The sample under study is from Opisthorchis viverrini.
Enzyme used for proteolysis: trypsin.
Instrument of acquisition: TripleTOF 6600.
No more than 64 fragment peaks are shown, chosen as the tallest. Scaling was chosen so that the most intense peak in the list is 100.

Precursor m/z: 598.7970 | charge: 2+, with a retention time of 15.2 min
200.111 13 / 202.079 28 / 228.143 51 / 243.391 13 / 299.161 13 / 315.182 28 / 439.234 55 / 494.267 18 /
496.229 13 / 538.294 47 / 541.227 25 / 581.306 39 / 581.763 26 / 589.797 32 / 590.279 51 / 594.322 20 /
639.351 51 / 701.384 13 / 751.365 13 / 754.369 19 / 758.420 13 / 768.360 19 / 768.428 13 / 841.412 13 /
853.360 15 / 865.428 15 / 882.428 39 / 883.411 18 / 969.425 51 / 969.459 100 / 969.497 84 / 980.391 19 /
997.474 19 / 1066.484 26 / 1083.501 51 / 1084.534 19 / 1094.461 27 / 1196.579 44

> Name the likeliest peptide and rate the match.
{"INSNETVTYR": 0.99}

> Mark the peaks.
439.234 [y3], 538.294 [y4], 639.351 [y5], 882.428 [y7], 969.459 [y8], 1083.501 [y9], 751.365 [y6-NH3], 1066.484 [y9-NH3], 541.227 [b5-NH3], 841.412 [b8-H2O], 589.797 [precursor-H2O^2], 590.279 [precursor-NH3^2], 1196.579 [precursor]